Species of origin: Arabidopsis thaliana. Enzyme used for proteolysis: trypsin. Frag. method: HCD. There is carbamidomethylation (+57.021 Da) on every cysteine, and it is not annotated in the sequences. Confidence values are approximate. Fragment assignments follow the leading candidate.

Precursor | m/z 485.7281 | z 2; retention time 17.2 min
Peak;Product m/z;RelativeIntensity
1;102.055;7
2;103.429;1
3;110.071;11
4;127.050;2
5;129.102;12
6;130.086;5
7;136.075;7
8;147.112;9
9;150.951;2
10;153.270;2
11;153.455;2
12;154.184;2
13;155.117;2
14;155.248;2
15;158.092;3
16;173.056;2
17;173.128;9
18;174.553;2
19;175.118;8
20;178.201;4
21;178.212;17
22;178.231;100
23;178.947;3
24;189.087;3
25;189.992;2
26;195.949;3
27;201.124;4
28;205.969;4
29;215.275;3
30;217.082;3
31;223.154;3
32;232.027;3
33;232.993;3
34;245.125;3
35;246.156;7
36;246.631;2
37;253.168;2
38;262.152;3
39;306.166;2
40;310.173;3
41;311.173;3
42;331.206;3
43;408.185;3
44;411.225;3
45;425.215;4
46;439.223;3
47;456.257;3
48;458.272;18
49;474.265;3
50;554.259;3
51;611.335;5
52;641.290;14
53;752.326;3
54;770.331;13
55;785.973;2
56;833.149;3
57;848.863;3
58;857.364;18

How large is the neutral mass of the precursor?
It comes to 969.442 Da, via (m/z − 1.00728) × 2.

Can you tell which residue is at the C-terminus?
Arginine [R].

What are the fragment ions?
175.118 = y1 +R; 262.152 = y2 +S; 425.215 = y3 +Y; 554.259 = y4 +E; 641.290 = y5 +S; 770.331 = y6 +E; 857.364 = y7 +S; 201.124 = b2 +LS; 158.092 = y1-NH3; 245.125 = y2-NH3; 408.185 = y3-NH3; 752.326 = y6-H2O; 173.128 = a2; 102.055 = imm E; 136.075 = imm Y

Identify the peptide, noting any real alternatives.
LSESEYSR (prob. 0.99)

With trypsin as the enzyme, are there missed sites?
Count: 0.

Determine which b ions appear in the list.
b2.

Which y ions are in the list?
y1, y2, y3, y4, y5, y6 and y7.